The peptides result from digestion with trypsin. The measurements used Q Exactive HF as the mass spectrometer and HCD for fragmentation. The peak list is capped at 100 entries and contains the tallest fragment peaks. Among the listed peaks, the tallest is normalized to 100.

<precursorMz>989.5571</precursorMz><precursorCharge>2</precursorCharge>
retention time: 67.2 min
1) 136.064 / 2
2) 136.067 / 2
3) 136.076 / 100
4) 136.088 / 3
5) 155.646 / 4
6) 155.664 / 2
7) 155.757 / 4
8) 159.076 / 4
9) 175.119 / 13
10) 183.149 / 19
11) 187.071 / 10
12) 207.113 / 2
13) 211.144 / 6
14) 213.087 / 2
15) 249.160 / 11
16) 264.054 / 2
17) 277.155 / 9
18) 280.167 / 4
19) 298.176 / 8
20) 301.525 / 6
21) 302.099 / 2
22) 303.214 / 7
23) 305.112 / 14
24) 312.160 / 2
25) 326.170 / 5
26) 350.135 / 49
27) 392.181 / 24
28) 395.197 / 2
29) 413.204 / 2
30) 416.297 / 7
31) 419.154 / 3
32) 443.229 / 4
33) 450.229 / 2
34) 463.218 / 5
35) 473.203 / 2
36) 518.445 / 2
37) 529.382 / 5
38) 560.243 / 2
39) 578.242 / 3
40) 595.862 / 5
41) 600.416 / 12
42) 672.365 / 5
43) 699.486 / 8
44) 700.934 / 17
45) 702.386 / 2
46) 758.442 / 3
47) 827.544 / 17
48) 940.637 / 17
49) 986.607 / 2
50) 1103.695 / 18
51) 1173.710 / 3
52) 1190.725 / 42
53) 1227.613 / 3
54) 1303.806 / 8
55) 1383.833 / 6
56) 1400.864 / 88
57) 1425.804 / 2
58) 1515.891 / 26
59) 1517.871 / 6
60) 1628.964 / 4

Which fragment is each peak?
ion	m/z
y1	175.119
y2	303.214
y3	416.297
y4	529.382
y5	600.416
y6	699.486
y7	827.544
y8	940.637
y9	1103.695
y10	1190.725
y10(2+)	595.862
y11	1303.806
y12	1400.864
y12(2+)	700.934
y13	1515.891
y13(2+)	758.442
y14	1628.964
b2	187.071
b3	350.135
b4	463.218
b5	578.242
y10-17	1173.710
y12-17	1383.833
b5-18	560.243
a2	159.076
int PI-28	183.149
int PI	211.144
int DP	213.087
int YL-28	249.160
int YL	277.155
int PIS-18	280.167
int PIS	298.176
int LDP	326.170
int YLD	392.181
int DPIS	413.204
int PISYLQ	702.386
Y immonium	136.076

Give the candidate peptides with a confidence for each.
DAYLDPISYLQVALLKR
Match probability: 0.99

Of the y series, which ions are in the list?
y1, y2, y3, y4, y5, y6, y7, y8, y9, y10, y11, y12, y13 and y14.